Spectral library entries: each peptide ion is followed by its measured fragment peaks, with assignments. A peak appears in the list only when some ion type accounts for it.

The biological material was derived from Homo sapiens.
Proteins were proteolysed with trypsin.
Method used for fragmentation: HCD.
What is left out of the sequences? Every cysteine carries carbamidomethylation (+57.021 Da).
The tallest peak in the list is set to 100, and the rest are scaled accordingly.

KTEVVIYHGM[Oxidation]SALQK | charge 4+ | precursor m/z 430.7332
110.072	8	imm. H
129.102	15	y1-H2O
130.086	7	y1-NH3
136.076	6	imm. Y
147.113	12	y1
212.140	4	b2-H2O
213.124	4	b2-NH3
230.150	8	b2
231.098	6	internal TE
242.150	6	internal LQ
249.160	9	internal IY-CO
257.161	5	y2-H2O
258.145	10	y2-NH3
273.135	4	internal YH-CO
275.171	6	y2
277.155	3	internal IY
301.130	26	internal YH
330.166	12	internal TEV
341.182	5	b3-H2O
359.193	16	b3
388.256	17	y3
414.212	14	internal IYH
440.251	21	b4-H2O
444.224	22	y8 2+
458.261	100	b4
493.757	5	y9-CH4SO 2+
525.756	20	y9 2+
529.335	5	a5
539.319	7	b5-H2O
546.326	6	y5
550.299	7	y10-CH4SO 2+
557.330	36	b5
582.298	28	y10 2+
631.829	6	y11 2+
686.384	17	y7-CH4SO
693.359	3	y6
750.382	31	y7
823.444	4	y8-CH4SO
887.442	9	y8
Est. probability: 99%